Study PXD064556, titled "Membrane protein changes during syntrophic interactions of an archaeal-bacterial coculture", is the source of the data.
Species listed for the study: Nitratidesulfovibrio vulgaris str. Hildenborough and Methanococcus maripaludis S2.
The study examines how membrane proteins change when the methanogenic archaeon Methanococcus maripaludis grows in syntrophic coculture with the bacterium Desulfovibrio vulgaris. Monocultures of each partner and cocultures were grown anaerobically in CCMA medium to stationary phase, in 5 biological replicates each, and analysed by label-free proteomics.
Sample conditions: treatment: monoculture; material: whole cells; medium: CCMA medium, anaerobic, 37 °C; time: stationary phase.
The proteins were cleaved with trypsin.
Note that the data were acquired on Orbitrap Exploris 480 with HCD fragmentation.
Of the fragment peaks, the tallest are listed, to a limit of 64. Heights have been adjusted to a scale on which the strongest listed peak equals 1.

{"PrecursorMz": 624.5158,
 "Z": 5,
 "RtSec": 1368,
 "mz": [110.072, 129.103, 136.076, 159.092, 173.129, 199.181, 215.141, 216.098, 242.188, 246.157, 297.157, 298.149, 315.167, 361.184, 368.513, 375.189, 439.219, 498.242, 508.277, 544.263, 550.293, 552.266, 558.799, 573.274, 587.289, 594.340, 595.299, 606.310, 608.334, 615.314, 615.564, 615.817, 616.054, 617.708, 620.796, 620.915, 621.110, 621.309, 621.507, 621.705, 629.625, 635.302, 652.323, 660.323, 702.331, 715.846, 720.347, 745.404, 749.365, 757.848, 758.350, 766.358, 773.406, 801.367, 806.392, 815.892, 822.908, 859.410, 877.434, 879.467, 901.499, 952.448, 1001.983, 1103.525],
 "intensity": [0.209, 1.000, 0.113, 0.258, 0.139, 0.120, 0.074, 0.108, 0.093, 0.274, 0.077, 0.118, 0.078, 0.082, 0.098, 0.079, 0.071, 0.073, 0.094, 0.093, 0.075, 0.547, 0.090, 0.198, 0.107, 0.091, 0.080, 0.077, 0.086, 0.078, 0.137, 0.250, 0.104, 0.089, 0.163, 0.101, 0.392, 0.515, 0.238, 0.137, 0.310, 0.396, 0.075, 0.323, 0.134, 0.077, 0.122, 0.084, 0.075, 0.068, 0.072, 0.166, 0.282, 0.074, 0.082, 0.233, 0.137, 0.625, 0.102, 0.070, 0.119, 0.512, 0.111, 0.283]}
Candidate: KLESSDLKNTVWSVQYHPEAGPGPHDAR
Probability: 50%
Other candidates: KIESSDLKNTVWSVQYHPEAGPGPHDAR (50%)
Assigned peaks, taking the likeliest candidate:
110.072: immonium H
136.076: immonium Y
159.092: immonium W
216.098: NT internal
242.188: b2+
246.157: y2+
297.157: NTV-H2O internal
298.149: y5++
315.167: NTV internal
361.184: y3+
368.513: y11+++
375.189: y7++
439.219: y9++
498.242: y4+
508.277: b9++
544.263: y15+++
552.266: y11++
558.799: b10++
573.274: y16+++
595.299: y5+
608.334: b11++
620.796: y12++
620.915: parent-H2O^5
621.110: parent-NH3^5
621.309: parent-NH3^5 isotope
621.507: parent-NH3^5 2nd isotope
621.705: parent-NH3^5 3rd isotope
635.302: y17+++
652.323: y6+
660.323: b6+
702.331: y13++
749.365: y7+
757.848: y14-NH3++
758.350: y14-NH3++ isotope
766.358: y14++
773.406: b7+
806.392: y8+
815.892: y15++
859.410: y16++
877.434: y9+
901.499: b8+
952.448: y17++
1001.983: y18++
1103.525: y11+